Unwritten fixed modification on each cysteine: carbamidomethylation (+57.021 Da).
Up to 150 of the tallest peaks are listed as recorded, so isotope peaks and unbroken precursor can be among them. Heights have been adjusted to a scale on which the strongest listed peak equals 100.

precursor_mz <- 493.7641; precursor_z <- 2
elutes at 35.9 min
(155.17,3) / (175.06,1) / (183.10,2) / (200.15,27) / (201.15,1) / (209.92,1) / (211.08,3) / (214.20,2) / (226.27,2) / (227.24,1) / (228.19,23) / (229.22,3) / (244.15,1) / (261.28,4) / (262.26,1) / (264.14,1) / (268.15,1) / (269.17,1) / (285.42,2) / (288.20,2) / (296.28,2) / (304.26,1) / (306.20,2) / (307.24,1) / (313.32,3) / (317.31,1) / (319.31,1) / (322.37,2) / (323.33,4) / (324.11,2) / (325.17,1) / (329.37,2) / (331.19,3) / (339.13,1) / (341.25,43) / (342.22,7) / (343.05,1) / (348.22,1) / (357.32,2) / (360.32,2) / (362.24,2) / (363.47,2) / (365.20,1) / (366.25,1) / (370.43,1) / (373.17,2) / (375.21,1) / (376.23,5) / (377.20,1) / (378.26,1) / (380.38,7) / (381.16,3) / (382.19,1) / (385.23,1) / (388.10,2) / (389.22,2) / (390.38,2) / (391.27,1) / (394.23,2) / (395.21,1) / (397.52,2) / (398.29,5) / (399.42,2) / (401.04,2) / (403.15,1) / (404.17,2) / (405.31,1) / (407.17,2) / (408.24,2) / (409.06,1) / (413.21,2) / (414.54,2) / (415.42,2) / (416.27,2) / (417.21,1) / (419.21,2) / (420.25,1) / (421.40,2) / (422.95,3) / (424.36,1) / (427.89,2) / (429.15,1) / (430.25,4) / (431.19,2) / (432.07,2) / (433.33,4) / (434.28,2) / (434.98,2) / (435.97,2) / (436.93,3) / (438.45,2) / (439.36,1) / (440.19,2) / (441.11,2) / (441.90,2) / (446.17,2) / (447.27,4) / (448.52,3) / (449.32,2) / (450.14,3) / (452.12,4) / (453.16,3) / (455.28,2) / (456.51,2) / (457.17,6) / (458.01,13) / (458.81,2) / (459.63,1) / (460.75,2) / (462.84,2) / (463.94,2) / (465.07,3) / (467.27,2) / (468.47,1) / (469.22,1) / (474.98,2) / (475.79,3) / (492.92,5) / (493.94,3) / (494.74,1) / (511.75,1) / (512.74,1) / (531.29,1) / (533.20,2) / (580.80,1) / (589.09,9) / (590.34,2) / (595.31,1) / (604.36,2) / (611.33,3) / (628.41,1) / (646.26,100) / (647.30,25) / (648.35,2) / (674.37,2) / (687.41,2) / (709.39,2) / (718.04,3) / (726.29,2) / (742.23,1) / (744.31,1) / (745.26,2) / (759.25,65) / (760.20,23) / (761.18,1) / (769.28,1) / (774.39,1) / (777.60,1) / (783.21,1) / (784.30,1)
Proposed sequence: NLIGVNN[+0.9840]GGK (prob. 0.99)
Formula: C41H71N13O15 | Calculated monoisotopic mass: 985.5193 Da | Precursor mass error: -5.7 ppm | Intensity explained: 56% | Protein's organism: Pseudomonas putida | Neutral mass: 985.514 Da
Fragment annotation:
261.28 y3 +GGK
376.23 y4 +N[+0.9840]
589.09 y6 +VN
646.26 y7 +G
759.25 y8 +I
228.19 b2 +NL
341.25 b3 +I
398.29 b4 +G
611.33 b6 +VN
211.08 b2-NH3
323.33 b3-H2O
200.15 a2
313.32 a3
377.20 y4 isotope
647.30 y7 isotope
760.20 y8 isotope

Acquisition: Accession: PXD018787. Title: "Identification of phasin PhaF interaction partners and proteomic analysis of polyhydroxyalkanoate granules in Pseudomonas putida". The analysed material came from Pseudomonas putida KT2440. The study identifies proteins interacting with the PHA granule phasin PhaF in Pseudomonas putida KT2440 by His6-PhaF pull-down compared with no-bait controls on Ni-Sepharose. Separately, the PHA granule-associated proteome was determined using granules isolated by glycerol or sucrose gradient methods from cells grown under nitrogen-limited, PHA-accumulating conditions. Sample details: strain: KT2440; material: PHA granules; medium: M63 nitrogen-limited minimal medium with 15 mM sodium octanoate; time: 24 hours; extract: glycerol gradient granule isolation. Proteolysis: trypsin. How were the spectra acquired? On LTQ Orbitrap Velos, using CID. Fragment tolerance: 0.5 m/z.